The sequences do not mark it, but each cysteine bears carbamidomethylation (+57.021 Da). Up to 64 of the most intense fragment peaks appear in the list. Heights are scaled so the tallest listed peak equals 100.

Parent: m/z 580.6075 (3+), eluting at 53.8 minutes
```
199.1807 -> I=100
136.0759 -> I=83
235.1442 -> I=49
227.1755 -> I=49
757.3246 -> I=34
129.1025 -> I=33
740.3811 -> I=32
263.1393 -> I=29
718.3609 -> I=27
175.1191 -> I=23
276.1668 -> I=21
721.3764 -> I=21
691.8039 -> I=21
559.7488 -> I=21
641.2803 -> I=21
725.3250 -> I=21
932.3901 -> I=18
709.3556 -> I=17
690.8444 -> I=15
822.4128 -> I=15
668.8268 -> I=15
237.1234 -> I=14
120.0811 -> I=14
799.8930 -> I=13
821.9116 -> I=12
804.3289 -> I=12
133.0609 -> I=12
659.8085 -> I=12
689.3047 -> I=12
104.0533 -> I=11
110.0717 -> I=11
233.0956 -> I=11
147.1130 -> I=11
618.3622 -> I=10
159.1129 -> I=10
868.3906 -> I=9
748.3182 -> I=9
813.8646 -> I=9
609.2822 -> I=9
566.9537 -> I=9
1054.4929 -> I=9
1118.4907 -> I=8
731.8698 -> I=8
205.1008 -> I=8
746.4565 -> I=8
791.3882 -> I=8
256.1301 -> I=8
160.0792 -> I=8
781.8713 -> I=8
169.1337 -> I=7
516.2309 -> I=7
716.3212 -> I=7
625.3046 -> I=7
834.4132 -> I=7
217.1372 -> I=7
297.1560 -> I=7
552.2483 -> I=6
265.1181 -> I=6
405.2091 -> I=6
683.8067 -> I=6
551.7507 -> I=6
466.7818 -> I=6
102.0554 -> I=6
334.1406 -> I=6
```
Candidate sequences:
1) ILMTYSVQDHM(ox)ETR 0.99
Modifications: oxidation on M11
Formula: C73H118N20O25S2
Monoisotopic mass: 1738.8018 Da
Matched intensity: 59%
Protein match: Tyrosine-protein kinase BAZ1B (BAZ1B, Q9UIG0)
Residues: 756-769
Organism: Homo sapiens
Order taken from the database: none
Fragment ions: {"199.1807": "a(2)", "136.0759": "imm. Y", "227.1755": "b(2)", "757.3246": "y(12)^2", "175.1191": "y(1)", "276.1668": "y(2)", "691.8039": "y(11)^2", "559.7488": "y(9)^2", "641.2803": "y(10)^2", "725.3250": "y(12)-CH4SO^2", "932.3901": "y(7)", "709.3556": "b(6)", "237.1234": "int. TY-CO", "804.3289": "y(6)", "659.8085": "y(11)-CH4SO^2", "689.3047": "y(5)", "104.0533": "imm. M", "110.0717": "imm. H", "233.0956": "int. MT", "868.3906": "y(7)-CH4SO", "748.3182": "y(12)-H2O^2", "813.8646": "y(13)^2", "609.2822": "y(10)-CH4SO^2", "1054.4929": "y(9)-CH4SO", "1118.4907": "y(9)", "205.1008": "int. MT-CO", "781.8713": "y(13)-CH4SO^2", "516.2309": "y(8)^2", "625.3046": "y(5)-CH4SO", "552.2483": "y(4)", "265.1181": "int. TY", "405.2091": "y(3)", "102.0554": "imm. E"}

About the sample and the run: Organism: Homo sapiens. Recorded for this sample: strain: K562; material: nuclear fraction; extract: total protein; method: nanoLC-MS/MS Q Exactive Plus, data-dependent. Enzyme: trypsin. Fragmentation | HCD.